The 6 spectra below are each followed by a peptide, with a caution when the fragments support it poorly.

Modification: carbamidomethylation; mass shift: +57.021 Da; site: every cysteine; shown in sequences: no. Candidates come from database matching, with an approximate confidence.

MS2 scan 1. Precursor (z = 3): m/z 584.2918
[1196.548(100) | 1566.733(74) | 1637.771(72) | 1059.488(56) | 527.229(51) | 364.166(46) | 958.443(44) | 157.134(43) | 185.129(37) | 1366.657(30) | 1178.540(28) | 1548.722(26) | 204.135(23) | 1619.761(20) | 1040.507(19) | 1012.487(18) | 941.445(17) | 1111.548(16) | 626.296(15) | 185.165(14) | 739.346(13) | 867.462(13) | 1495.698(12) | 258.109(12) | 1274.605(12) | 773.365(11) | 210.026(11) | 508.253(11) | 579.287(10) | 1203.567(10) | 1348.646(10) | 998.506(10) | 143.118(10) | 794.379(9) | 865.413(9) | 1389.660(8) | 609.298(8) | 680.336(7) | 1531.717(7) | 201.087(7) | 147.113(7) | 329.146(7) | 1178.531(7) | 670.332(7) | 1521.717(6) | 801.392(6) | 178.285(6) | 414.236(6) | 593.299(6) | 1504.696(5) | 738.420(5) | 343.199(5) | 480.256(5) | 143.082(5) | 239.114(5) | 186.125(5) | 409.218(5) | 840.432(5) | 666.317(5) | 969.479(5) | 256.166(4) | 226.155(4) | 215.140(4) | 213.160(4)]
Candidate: IAAEGIHTGQFVYCGK
Posterior probability: 0.99
Runners-up: nothing close
Ions assigned: 143.082 internal AA, 147.113 y1, 157.134 a2, 185.129 b2, 186.125 y2-H2O, 201.087 internal AE, 204.135 y2, 239.114 internal HT, 256.166 b3, 258.109 internal AEG, 329.146 internal AAEG, 364.166 y3, 409.218 internal GIHT, 527.229 y4, 626.296 y5, 739.346 y13-H2O++, 773.365 y6, 958.443 y8, 1059.488 y9, 1178.540 y10-H2O, 1196.548 y10, 1348.646 y12-H2O, 1366.657 y12, 1495.698 y13, 1548.722 y14-H2O, 1566.733 y14, 1619.761 y15-H2O, 1637.771 y15

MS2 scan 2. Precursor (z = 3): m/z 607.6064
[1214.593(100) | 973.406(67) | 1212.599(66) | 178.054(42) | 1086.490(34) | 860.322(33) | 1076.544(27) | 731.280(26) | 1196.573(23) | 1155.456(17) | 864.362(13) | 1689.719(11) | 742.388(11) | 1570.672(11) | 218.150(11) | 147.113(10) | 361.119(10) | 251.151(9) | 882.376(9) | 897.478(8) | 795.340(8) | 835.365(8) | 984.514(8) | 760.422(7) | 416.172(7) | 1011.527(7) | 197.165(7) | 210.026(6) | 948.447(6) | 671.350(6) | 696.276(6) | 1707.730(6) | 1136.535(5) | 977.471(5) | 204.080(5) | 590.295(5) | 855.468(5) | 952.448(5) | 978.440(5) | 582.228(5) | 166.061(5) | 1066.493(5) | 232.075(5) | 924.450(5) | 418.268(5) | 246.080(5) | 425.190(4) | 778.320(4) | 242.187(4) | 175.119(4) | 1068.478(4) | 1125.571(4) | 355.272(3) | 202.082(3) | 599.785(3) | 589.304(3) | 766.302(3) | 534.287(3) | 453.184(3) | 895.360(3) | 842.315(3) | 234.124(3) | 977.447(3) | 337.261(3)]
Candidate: IHTGEKPYECNQCGK
Posterior probability: 0.45
Runners-up: something unlisted (confidence 0.55)
Ions assigned: 147.113 y1, 251.151 b2, 766.302 y6, 1155.456 y9, 1570.672 y13, 1689.719 y14-H2O, 1707.730 y14

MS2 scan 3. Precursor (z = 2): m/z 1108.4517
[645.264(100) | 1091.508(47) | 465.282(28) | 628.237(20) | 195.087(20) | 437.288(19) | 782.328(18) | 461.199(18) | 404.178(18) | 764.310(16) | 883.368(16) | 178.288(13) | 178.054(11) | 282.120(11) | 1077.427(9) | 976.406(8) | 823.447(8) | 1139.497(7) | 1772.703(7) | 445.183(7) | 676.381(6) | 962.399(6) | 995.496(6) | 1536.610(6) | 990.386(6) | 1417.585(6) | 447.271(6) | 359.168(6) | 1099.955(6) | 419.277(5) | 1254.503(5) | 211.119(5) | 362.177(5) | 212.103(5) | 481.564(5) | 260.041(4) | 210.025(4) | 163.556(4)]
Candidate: HGSYGPAEYDYGHTGYGPSGGS
Posterior probability: 0.90
Runners-up: nothing close
Ions assigned: 195.087 b2, 282.120 b3, 404.178 y5, 445.183 b4, 461.199 y6, 782.328 y9, 962.399 b9, 976.406 y11, 1077.427 b10, 1254.503 y13

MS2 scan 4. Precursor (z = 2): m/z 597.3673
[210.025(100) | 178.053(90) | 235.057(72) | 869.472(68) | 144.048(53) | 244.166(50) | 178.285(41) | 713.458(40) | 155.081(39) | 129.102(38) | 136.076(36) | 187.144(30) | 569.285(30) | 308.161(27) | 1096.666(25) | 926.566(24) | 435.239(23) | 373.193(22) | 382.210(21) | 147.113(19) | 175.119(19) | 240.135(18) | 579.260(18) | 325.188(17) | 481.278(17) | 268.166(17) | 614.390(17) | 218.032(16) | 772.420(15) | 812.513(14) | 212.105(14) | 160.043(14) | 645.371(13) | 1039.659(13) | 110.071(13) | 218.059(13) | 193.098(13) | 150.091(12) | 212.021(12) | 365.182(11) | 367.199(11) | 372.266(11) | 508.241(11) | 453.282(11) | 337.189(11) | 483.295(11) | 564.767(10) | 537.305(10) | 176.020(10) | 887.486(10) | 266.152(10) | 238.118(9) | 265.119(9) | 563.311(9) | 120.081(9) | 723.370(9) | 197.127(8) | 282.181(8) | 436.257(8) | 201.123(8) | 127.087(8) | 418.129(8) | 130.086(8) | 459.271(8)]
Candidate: PGLNVVLEKPK
Posterior probability: 0.99
Runners-up: nothing close
Ions assigned: 127.087 a2, 129.102 y1-H2O, 130.086 y1-NH3, 147.113 y1, 155.081 b2, 244.166 y2, 268.166 b3, 365.182 b4-NH3, 372.266 y3, 382.210 b4, 453.282 a5, 481.278 b5, 483.295 y4-H2O, 563.311 b6-NH3, 614.390 y5, 713.458 y6, 812.513 y7, 926.566 y8, 1039.659 y9, 1096.666 y10

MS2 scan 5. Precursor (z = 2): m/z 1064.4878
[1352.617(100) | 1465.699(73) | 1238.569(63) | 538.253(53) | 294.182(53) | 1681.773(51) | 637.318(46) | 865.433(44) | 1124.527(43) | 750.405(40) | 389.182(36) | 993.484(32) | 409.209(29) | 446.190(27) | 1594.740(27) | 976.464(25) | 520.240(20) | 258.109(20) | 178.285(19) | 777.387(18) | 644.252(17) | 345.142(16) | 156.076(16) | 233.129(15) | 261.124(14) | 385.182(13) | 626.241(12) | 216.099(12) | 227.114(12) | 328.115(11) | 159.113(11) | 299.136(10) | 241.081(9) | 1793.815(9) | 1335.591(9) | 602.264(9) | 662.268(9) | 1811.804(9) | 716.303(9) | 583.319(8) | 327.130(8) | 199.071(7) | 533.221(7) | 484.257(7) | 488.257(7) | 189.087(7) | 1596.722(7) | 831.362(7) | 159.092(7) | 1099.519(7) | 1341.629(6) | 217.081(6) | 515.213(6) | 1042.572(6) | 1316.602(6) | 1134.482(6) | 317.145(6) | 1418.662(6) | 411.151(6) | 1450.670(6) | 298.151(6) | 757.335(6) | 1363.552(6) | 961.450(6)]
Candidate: TSQESELNNMQDLVEDFK picked at isotope +1
Posterior probability: 0.99
Runners-up: nothing close
Ions assigned: 189.087 b2, 199.071 internal ES-H2O, 216.099 internal SQ, 217.081 internal ES, 258.109 internal QE, 294.182 y2, 299.136 b3-H2O, 317.145 b3, 327.130 internal SQE-H2O, 345.142 internal SQE, 409.209 y3, 446.190 b4, 515.213 b5-H2O, 520.240 y4-H2O, 533.221 b5, 538.253 y4, 637.318 y5, 644.252 b6-H2O, 662.268 b6, 750.405 y6, 757.335 b7-H2O, 865.433 y7, 976.464 y8-NH3, 993.484 y8, 1124.527 y9, 1134.482 b10, 1238.569 y10, 1335.591 y11-NH3, 1352.617 y11, 1465.699 y12, 1594.740 y13, 1681.773 y14

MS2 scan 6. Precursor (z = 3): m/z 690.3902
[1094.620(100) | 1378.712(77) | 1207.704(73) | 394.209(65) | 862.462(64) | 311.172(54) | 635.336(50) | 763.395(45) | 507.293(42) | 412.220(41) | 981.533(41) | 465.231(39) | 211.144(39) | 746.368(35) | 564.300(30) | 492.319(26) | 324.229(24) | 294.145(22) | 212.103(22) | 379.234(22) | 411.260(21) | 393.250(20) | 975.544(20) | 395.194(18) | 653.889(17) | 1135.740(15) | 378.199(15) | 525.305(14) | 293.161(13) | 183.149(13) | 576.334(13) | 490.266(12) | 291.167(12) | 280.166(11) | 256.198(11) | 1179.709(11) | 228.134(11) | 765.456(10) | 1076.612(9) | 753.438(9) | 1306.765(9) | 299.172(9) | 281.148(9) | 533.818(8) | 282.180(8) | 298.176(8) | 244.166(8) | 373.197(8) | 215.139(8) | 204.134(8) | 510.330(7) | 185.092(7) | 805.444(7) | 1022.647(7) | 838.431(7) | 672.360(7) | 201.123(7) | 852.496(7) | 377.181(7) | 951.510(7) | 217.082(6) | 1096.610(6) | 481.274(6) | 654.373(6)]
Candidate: unassigned

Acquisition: Sample from Mus musculus. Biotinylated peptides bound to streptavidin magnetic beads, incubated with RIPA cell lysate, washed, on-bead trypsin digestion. Proteolysis was carried out with trypsin. Data acquired on Orbitrap Fusion Lumos. Note that fragments of known charge are reported as if singly charged.